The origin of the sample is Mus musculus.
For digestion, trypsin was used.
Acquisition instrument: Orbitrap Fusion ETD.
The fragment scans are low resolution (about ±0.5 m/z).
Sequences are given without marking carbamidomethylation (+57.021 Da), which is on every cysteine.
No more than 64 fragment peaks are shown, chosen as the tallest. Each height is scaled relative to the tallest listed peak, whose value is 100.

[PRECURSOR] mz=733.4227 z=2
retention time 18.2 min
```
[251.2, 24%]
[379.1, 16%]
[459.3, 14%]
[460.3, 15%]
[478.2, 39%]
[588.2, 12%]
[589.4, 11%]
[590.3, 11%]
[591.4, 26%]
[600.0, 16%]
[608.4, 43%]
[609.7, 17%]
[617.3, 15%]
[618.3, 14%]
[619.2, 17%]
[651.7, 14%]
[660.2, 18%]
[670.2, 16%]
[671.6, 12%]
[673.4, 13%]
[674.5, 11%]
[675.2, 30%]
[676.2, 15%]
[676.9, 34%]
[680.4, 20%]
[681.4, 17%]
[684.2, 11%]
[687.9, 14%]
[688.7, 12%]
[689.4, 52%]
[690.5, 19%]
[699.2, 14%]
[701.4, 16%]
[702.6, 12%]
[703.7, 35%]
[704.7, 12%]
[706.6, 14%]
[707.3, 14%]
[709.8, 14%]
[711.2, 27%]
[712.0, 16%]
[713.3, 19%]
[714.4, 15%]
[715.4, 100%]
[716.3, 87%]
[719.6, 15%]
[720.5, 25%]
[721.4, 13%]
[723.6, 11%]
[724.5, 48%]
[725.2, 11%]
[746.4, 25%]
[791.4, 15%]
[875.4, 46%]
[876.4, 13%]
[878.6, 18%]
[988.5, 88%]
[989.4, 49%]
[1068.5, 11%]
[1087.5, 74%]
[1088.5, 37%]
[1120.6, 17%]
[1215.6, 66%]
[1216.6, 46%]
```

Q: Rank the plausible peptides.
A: LHKVIEASEIQAK
Reliability: near certain, 99%

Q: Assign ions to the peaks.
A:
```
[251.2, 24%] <b2>
[379.1, 16%] <b3>
[459.3, 14%] <y4>
[460.3, 15%] <b4-H2O>
[478.2, 39%] <b4>
[588.2, 12%] <y5>
[589.4, 11%] <n/a>
[590.3, 11%] <n/a>
[591.4, 26%] <b5>
[600.0, 16%] <n/a>
[608.4, 43%] <y11 2+>
[609.7, 17%] <n/a>
[617.3, 15%] <n/a>
[618.3, 14%] <n/a>
[619.2, 17%] <n/a>
[651.7, 14%] <n/a>
[660.2, 18%] <n/a>
[670.2, 16%] <n/a>
[671.6, 12%] <n/a>
[673.4, 13%] <n/a>
[674.5, 11%] <n/a>
[675.2, 30%] <y6>
[676.2, 15%] <y6 isotope>
[676.9, 34%] <y12 2+>
[680.4, 20%] <n/a>
[681.4, 17%] <n/a>
[684.2, 11%] <n/a>
[687.9, 14%] <n/a>
[688.7, 12%] <n/a>
[689.4, 52%] <n/a>
[690.5, 19%] <n/a>
[699.2, 14%] <n/a>
[701.4, 16%] <n/a>
[702.6, 12%] <n/a>
[703.7, 35%] <n/a>
[704.7, 12%] <n/a>
[706.6, 14%] <n/a>
[707.3, 14%] <n/a>
[709.8, 14%] <n/a>
[711.2, 27%] <n/a>
[712.0, 16%] <n/a>
[713.3, 19%] <n/a>
[714.4, 15%] <n/a>
[715.4, 100%] <n/a>
[716.3, 87%] <n/a>
[719.6, 15%] <n/a>
[720.5, 25%] <b6>
[721.4, 13%] <b6 isotope>
[723.6, 11%] <n/a>
[724.5, 48%] <precursor-H2O 2+>
[725.2, 11%] <n/a>
[746.4, 25%] <y7>
[791.4, 15%] <b7>
[875.4, 46%] <y8>
[876.4, 13%] <y8 isotope>
[878.6, 18%] <b8>
[988.5, 88%] <y9>
[989.4, 49%] <y9 isotope>
[1068.5, 11%] <n/a>
[1087.5, 74%] <y10>
[1088.5, 37%] <y10 isotope>
[1120.6, 17%] <b10>
[1215.6, 66%] <y11>
[1216.6, 46%] <y11 isotope>
```

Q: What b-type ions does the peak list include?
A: b2, b3, b4, b5, b6, b7, b8 and b10.

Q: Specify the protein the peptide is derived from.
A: Selenium-binding protein 2 (Selenbp2, Q63836), residues 118 to 130 (shared; other genes: 1).